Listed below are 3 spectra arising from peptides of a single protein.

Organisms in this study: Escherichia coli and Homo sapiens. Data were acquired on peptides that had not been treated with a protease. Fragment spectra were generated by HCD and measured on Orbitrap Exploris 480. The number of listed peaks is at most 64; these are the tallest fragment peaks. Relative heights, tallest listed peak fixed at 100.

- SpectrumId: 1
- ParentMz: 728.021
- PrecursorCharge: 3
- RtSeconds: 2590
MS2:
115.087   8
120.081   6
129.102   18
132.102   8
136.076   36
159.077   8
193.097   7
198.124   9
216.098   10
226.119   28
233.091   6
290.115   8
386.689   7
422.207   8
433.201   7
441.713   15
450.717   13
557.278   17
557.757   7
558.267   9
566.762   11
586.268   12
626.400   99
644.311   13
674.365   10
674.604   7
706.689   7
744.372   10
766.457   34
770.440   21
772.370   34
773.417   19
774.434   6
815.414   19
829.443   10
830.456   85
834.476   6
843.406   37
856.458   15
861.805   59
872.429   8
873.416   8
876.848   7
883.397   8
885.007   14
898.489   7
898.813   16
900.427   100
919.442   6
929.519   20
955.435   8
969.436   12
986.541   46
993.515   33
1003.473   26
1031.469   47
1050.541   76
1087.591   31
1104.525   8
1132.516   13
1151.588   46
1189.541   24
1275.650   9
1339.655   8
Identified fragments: y_1+ = 132.102, imm. Y = 136.076, b_2+ = 159.077, internal TN = 216.098, internal GMT = 290.115, b_8++ = 386.689, b_9++ = 422.207, b_10-H2O++ = 441.713, b_10++ = 450.717, b_6+ = 557.278, b_12-H2O++ = 557.757, b_12++ = 566.762, b_13-H2O++ = 586.268, y_5+ = 626.400, b_7+ = 644.311, prec-CH4SO+++ = 706.689, a_8+ = 744.372, y_7-CH4SO+ = 766.457, b_8+ = 772.370, a_9+ = 815.414, y_7+ = 830.456, b_9+ = 843.406, a_10+ = 872.429, b_10-NH3+ = 883.397, b_10+ = 900.427, y_8-CH4SO+ = 929.519, b_19++ = 969.436, y_9-CH4SO+ = 986.541, y_8+ = 993.515, a_11+ = 1003.473, b_11+ = 1031.469, y_9+ = 1050.541, y_10-CH4SO+ = 1087.591, a_12+ = 1104.525, b_12+ = 1132.516, y_10+ = 1151.588, b_13+ = 1189.541, y_12-CH4SO+ = 1275.650, y_12+ = 1339.655
Possible identities: {"GTNRGASQAGMTGYGM(+15.99)PRQIL": 0.99}

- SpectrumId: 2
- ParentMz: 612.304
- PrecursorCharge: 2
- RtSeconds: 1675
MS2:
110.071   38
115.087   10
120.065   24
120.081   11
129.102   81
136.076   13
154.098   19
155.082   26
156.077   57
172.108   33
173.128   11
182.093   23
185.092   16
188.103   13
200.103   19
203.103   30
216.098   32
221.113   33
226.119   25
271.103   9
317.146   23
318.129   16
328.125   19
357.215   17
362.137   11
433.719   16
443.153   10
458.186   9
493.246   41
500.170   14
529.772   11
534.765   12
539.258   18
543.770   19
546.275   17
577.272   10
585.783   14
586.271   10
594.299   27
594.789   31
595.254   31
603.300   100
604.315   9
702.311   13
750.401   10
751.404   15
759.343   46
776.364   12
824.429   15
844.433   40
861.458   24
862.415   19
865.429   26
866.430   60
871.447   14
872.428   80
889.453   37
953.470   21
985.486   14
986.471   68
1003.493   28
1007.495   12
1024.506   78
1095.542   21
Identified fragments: y_1+ = 120.065, imm. Y = 136.076, a_2+ = 172.108, b_2-H2O+ = 182.093, internal NT-CO = 188.103, b_2+ = 200.103, y_2-H2O+ = 203.103, internal NT = 216.098, y_2+ = 221.113, y_3-H2O+ = 317.146, y_3-NH3+ = 318.129, b_9-H2O++ = 493.246, b_5-NH3+ = 539.258, b_10-H2O++ = 543.770, prec-H2O++ = 603.300, b_7-NH3+ = 759.343, b_7+ = 776.364, y_7+ = 824.429, a_8+ = 861.458, b_8-H2O+ = 871.447, b_8-NH3+ = 872.428, b_8+ = 889.453, y_8+ = 953.470, b_9-H2O+ = 985.486, b_9-NH3+ = 986.471, b_9+ = 1003.493, y_9+ = 1024.506, y_10+ = 1095.542
Possible identities: {"QAAERYGINTT": 0.99}

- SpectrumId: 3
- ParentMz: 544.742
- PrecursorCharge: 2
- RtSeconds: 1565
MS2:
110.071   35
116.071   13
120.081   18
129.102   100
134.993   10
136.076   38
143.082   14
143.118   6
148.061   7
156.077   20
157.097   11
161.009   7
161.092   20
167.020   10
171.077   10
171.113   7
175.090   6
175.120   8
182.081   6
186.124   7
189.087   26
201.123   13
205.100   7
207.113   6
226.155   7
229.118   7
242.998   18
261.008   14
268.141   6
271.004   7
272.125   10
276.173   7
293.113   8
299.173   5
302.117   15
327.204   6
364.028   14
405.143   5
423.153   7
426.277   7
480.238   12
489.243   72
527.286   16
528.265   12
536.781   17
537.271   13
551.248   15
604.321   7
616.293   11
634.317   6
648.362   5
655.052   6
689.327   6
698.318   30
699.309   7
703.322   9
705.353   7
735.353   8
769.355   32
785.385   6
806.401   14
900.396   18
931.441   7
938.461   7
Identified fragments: imm. F = 120.081, y_1+ = 148.061, a_2+ = 161.092, b_2-H2O+ = 171.077, b_2+ = 189.087, b_3-H2O+ = 302.117, y_3-H2O+ = 405.143, y_3+ = 423.153, y_4+ = 551.248, y_5-CH4SO+ = 634.317, y_5+ = 698.318, y_6-CH4SO+ = 705.353, y_6+ = 769.355, y_7+ = 900.396
Possible identities: {"STMAFKQM(+15.99)E": 0.99}

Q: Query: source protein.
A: Transgelin-2 (TAGLN2, P37802, Homo sapiens).

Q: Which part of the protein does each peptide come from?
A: STMAFKQME (83-91), QAAERYGINTT (98-108), GTNRGASQAGMTGYGMPRQIL (179-199).

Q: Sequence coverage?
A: Sequence coverage: 41/199 residues, 21%.